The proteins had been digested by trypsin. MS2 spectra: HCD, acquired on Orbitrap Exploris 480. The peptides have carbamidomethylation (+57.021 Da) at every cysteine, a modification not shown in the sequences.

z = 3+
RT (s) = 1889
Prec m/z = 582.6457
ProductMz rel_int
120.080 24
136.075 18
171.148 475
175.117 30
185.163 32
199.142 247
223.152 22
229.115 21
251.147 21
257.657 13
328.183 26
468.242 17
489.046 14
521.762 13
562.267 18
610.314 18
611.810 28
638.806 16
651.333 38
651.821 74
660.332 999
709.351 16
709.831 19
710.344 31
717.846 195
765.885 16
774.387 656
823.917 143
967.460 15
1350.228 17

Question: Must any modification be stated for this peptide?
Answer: None to report.

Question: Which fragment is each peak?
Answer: y1 +R at 175.117, y6 at 710.344, y9++ +RQE at 562.267, y10++ +V at 611.810, y11++ +P at 660.332, y12++ +D at 717.846, y13++ +L at 774.387, y14++ +V at 823.917, b2 +VV at 199.142, y11-H2O++ at 651.333, y11-NH3++ at 651.821, y13-NH3++ at 765.885, a2 at 171.148, internal LD at 229.115, internal VLD at 328.183, Imm-F at 120.080

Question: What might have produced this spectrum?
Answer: VVLDPVRQEEFTASR
Estimated probability: 99%

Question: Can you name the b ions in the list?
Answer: b2.

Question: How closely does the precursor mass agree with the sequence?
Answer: The theoretical value, m/z 582.6442, yields a relative error of +2.6 ppm.

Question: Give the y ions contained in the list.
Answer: y1, y6, y9, y10, y11, y12, y13 and y14.

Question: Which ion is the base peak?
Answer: What appears at m/z 660.332 is y11++, namely the last 11 residues (PVRQEEFTASR), charge 2+.